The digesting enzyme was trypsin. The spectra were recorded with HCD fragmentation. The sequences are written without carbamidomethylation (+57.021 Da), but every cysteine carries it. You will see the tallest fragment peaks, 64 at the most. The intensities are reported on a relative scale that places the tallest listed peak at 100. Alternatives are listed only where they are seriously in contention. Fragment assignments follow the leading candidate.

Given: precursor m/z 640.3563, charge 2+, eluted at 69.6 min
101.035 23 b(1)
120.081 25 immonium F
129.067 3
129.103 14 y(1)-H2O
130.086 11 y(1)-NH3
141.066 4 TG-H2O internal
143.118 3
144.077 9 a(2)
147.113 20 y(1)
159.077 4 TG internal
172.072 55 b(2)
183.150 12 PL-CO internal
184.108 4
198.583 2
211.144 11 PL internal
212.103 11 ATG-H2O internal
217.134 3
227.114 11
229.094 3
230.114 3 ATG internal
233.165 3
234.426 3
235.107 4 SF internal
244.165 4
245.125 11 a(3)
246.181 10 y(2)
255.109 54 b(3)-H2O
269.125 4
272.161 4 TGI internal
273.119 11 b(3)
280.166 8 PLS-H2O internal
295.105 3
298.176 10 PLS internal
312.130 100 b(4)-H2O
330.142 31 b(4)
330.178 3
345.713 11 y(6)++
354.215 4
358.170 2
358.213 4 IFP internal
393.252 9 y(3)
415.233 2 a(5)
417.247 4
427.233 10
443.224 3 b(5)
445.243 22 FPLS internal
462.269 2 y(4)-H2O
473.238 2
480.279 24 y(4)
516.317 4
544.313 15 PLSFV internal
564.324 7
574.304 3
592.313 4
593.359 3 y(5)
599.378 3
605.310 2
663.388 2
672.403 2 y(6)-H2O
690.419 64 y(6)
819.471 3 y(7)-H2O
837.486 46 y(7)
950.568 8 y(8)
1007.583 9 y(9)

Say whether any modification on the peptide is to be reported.
Yes, as follows: carbamylation on the N-terminus.

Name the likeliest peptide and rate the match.
(carb)-GATGIFPLSFVK [confident]